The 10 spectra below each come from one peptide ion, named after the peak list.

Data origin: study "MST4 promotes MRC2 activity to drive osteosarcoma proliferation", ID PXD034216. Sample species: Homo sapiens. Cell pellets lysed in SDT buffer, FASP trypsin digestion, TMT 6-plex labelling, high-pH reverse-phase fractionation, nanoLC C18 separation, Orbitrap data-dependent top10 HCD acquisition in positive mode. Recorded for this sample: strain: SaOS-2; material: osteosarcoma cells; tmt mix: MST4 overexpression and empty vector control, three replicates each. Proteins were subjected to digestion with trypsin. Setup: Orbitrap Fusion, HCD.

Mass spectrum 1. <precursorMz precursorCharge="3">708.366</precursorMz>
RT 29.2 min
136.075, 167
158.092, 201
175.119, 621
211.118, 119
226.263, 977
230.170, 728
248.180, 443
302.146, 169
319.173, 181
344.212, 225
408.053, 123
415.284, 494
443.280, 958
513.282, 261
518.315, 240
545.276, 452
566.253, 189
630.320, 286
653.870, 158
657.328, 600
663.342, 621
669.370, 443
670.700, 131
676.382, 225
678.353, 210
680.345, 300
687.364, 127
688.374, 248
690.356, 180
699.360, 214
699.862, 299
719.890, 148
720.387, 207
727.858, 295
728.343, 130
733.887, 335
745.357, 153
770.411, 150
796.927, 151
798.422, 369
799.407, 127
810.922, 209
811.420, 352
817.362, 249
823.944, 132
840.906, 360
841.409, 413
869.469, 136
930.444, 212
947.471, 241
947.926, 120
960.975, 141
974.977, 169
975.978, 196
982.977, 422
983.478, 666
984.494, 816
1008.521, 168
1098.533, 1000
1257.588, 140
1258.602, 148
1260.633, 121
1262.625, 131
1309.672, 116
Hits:
1) (tmt)-GGVPEEARPALC(cam)PGPSGSR | 0.99
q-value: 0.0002
Labelled peaks: y11 (1098.533), b3 (443.280), whole tag (230.170), y10-H2O (983.478), y1 (175.119), y13^2+ (663.342), y7 (657.328), a3 (415.284), b5 (669.370), y16^2+ M+1 (841.409), b6 (798.422), y16^2+ (840.906), b14^2+ M+1 (811.420), b12^2+ (733.887), y14^2+ (727.858), b8^2+ (513.282), y8 (817.362), b2 (344.212), y9 (930.444), b14^2+ (810.922), y1-NH3 (158.092), y3 (319.173), b18^2+ (974.977), y3-NH3 (302.146), b8-NH3 (1008.521), b11^2+ (653.870), b7 (869.469)

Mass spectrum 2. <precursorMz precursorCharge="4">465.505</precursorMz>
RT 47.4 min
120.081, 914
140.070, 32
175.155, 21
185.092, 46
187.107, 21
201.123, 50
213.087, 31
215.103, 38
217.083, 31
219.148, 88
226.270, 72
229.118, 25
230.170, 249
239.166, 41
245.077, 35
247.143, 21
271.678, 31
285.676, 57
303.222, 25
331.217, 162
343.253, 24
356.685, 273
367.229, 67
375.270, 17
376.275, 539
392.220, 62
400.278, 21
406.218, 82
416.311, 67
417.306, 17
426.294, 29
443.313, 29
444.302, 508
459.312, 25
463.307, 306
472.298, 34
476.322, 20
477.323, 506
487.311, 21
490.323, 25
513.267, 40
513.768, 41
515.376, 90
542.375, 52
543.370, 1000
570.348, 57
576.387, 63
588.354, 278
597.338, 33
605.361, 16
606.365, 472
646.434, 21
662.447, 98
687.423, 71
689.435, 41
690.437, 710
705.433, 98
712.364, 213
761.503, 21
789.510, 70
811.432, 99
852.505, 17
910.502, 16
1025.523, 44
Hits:
1) (tmt)-HVMDVVDEELSK(tmt) | 0.99
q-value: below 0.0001
Labelled peaks: y1 (376.275), y2 (463.307), b4^2+ (356.685), whole tag (230.170), b4 (712.364), b5 (811.432), y4 (705.433), b5^2+ (406.218), y4-H2O (687.423), b1 (367.229), y3 (576.387), b7 (1025.523), b7^2+ M+1 (513.768), b7^2+ (513.267), b3 (597.338), b6 (910.502)

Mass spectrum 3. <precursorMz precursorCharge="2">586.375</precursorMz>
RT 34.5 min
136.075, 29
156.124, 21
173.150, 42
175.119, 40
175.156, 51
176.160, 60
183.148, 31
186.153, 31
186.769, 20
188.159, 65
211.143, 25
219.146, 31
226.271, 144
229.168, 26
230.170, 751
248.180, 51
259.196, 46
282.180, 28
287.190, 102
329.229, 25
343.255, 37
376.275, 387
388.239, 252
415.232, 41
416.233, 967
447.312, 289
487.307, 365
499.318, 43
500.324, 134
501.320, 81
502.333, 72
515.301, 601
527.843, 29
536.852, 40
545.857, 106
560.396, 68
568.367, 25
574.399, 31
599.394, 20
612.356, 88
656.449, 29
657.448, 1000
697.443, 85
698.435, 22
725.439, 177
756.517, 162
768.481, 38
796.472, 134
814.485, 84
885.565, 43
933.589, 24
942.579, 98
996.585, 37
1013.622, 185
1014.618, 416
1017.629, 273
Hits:
1) (tmt)-GEVPLAK(tmt) | 0.99
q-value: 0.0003
Labelled peaks: y4 (657.448), b2 (416.233), whole tag (230.170), b3 (515.301), y1 (376.275), a3 (487.307), y2 (447.312), a2 (388.239), b5 (725.439), y5 (756.517), b6 (796.472), b1 (287.190), b4 (612.356), a5 (697.443), y3 (560.396), a1 (259.196), y6 (885.565), a6 (768.481), int. PL-CO (183.148), int. PLA (282.180), y4^2+ (329.229), int. PL (211.143)

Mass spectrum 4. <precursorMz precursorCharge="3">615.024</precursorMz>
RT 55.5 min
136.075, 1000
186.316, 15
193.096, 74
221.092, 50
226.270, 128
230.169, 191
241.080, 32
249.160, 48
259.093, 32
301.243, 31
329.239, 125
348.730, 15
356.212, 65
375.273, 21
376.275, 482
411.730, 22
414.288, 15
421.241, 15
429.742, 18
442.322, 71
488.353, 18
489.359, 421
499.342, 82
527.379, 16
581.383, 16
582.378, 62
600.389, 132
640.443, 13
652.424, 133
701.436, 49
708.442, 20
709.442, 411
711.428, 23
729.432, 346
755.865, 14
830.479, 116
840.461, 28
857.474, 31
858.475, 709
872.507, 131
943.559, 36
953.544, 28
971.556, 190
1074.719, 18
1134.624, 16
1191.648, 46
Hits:
1) (tmt)-VLGTEELYGYLK(tmt) | 0.99
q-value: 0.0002
Labelled peaks: imm. Y (136.075), b6 (858.475), y1 (376.275), y2 (489.359), y4 (709.442), b5 (729.432), whole tag (230.169), b7 (971.556), y3 (652.424), b4 (600.389), y5 (872.507), b1 (329.239), a6 (830.479), b3 (499.342), int. YG-CO (193.096), b2 (442.322), b4-H2O (582.378), int. YG (221.092), a5 (701.436), b9 (1191.648), a7 (943.559), int. EE-H2O (241.080), int. EE (259.093), a1 (301.243), b7-H2O (953.544), b6-H2O (840.461), b5-H2O (711.428), b8 (1134.624)

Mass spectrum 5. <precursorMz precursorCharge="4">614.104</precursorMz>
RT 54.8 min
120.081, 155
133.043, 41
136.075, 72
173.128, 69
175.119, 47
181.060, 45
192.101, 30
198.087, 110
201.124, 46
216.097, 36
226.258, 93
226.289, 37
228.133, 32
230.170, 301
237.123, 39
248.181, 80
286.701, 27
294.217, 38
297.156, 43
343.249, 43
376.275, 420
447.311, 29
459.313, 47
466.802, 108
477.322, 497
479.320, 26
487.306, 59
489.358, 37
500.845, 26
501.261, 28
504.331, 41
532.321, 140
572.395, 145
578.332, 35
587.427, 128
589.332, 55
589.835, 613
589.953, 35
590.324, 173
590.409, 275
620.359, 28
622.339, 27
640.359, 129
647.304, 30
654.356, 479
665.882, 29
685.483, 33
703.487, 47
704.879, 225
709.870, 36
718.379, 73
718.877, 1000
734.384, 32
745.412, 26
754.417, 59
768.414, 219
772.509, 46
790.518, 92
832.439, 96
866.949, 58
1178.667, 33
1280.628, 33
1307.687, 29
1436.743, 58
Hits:
1) (tmt)-K(tmt)PTFMDEEVQSILTK(tmt) | 0.99
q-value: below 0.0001
Labelled peaks: b8^2+ (718.877), b6^2+ (589.835), y2 (477.322), b7^2+ (654.356), y1 (376.275), whole tag (230.170), y3 (590.409), b9^2+ (768.414), imm. F (120.081), y3-H2O (572.395), b5^2+ (532.321), b1 (587.427), int. QS-H2O (198.087), b4^2+ (466.802), b10^2+ (832.439), y5 (790.518), int. SI-CO (173.128), b11-H2O^2+ (866.949), b8 (1436.743), y2-H2O (459.313), y4 (703.487), int. SI (201.124), y5-H2O (772.509), b1^2+ (294.217), int. QS (216.097), b8-H2O^2+ (709.870), y4-H2O (685.483), b6 (1178.667), int. VQ (228.133), y3-H2O^2+ (286.701)

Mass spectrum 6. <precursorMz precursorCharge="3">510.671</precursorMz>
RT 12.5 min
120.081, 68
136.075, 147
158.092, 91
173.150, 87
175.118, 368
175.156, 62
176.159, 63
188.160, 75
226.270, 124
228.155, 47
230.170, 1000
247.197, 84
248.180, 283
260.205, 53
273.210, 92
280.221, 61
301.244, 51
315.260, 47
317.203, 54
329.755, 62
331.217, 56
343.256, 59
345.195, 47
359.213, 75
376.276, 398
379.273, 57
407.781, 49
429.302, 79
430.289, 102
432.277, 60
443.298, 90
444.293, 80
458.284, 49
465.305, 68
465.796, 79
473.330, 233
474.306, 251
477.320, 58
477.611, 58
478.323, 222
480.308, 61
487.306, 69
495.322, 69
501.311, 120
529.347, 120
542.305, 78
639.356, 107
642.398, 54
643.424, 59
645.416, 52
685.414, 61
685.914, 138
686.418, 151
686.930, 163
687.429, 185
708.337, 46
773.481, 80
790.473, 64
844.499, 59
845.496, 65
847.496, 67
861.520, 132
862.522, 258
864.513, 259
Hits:
1) (tmt)-K(tmt)VAGAATPK(tmt) | 0.90
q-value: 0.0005
Labelled peaks: whole tag (230.170), y1 (376.276), y2 (473.330), b7^2+ (529.347), b5^2+ (443.298), y6 (773.481), y7 (844.499), b3^2+ (379.273), y4 (645.416), b4^2+ (407.781)

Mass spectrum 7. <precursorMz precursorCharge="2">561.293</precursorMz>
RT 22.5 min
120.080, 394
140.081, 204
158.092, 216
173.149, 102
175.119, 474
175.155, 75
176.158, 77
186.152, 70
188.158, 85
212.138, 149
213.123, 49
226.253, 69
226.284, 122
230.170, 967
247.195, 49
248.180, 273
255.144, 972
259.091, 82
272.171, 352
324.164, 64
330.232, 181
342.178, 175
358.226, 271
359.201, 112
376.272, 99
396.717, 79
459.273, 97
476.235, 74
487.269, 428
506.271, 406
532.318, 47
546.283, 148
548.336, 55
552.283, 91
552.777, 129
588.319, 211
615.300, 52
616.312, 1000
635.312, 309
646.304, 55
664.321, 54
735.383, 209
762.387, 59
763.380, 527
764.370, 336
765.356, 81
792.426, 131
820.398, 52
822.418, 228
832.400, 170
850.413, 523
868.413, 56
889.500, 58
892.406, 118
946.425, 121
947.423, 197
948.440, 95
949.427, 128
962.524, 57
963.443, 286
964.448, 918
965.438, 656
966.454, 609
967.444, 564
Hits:
1) (tmt)-QEEFSPR | 0.99
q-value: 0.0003
Labelled peaks: b3 (616.312), y2-NH3 (255.144), whole tag (230.170), b4 (763.380), b5 (850.413), y1 (175.119), b2 (487.269), y4 (506.271), imm. F (120.080), y2 (272.171), y5 (635.312), b1 (358.226), a5 (822.418), y1-NH3 (158.092), a3 (588.319), a4 (735.383), a1 (330.232), y3-NH3 (342.178), b5-H2O (832.400), parent-NH3^2+ (552.777), y3 (359.201), a2 (459.273), parent-H2O^2+ (552.283), int. EE (259.091)

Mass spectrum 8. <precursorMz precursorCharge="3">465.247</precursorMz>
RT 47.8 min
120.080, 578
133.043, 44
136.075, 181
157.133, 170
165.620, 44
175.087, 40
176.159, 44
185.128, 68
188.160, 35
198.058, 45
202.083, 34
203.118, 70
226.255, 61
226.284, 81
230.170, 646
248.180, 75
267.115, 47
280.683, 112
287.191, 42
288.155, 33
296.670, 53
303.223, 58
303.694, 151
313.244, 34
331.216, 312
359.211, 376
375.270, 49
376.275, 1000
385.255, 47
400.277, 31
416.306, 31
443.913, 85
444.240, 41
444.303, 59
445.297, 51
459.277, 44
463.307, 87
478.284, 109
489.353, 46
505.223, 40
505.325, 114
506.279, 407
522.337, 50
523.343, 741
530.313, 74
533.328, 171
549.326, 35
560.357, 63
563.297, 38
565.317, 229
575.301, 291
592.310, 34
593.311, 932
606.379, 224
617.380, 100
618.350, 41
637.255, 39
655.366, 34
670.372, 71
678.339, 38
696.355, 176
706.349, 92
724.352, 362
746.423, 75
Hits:
1) (tmt)-EFSMM(ox)FK(tmt) | 0.99
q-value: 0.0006
Labelled peaks: y1 (376.275), b3 (593.311), y2 (523.343), whole tag (230.170), imm. F (120.080), b2 (506.279), b1 (359.211), b4 (724.352), a1 (331.216), b3-H2O (575.301), a3 (565.317), y3-CH4SO (606.379), a4 (696.355), a2 (478.284), parent-CH4SO^3+ (443.913), y3 (670.372)

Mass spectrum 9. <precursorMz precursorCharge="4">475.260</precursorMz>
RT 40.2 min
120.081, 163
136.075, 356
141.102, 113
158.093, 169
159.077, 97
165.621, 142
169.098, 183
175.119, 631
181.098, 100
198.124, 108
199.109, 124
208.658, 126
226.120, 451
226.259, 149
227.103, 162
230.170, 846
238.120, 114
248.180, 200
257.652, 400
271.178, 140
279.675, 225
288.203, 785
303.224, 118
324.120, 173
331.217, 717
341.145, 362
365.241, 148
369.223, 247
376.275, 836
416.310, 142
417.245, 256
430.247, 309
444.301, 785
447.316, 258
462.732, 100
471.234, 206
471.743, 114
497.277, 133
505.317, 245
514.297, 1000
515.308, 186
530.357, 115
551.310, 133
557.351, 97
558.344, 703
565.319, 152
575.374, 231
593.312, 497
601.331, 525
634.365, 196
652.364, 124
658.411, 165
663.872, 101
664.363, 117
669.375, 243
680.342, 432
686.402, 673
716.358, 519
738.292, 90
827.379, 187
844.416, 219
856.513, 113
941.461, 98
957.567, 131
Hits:
1) (tmt)-TLNQLGTPQDSPELR | 0.99
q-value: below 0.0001
Labelled peaks: y4 (514.297), whole tag (230.170), b2 (444.301), y2 (288.203), b1 (331.217), b3 (558.344), b4 (686.402), y1 (175.119), y5 (601.331), y6 (716.358), int. PQ (226.120), y4^2+ (257.652), int. PQD (341.145), y3 (417.245), b4-NH3 (669.375), y7 (844.416), y8^2+ (471.234), y1-NH3 (158.093), a4 (658.411), int. PE (227.103), a2 (416.310), y2-NH3 (271.178), int. TP (199.109), a1 (303.224), b6 (856.513), int. PQ-CO (198.124), int. TP-H2O (181.098), y8 (941.461), int. GT (159.077)

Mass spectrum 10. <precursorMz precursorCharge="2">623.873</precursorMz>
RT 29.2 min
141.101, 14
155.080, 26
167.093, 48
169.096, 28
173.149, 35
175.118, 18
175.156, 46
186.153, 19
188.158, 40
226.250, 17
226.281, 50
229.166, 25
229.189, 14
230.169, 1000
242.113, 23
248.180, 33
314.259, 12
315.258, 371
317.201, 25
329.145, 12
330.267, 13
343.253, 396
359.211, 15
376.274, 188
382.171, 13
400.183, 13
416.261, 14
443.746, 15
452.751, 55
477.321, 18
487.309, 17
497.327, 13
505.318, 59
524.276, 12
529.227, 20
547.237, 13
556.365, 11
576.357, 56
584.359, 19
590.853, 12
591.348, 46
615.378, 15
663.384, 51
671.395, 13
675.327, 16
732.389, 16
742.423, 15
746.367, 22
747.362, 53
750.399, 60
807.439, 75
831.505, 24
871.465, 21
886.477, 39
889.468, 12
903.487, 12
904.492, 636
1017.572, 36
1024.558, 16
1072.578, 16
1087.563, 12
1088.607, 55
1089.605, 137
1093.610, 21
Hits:
1) (tmt)-LPGSSAEK(tmt) | 0.99
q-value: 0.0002
Labelled peaks: whole tag (230.169), y7 (904.492), b1 (343.253), a1 (315.258), y1 (376.274), y6 (807.439), y2 (505.318), y3 (576.357), y7^2+ (452.751), y4 (663.384), y7-H2O (886.477), int. PG (155.080), int. PGS (242.113), b7 (871.465), int. PGSSAE (529.227), b4 (584.359), y2-H2O (487.309), b6 (742.423), y7-H2O^2+ (443.746), b3 (497.327), int. PGSSA (400.183), b5 (671.395), int. PGSS (329.145), a4 (556.365)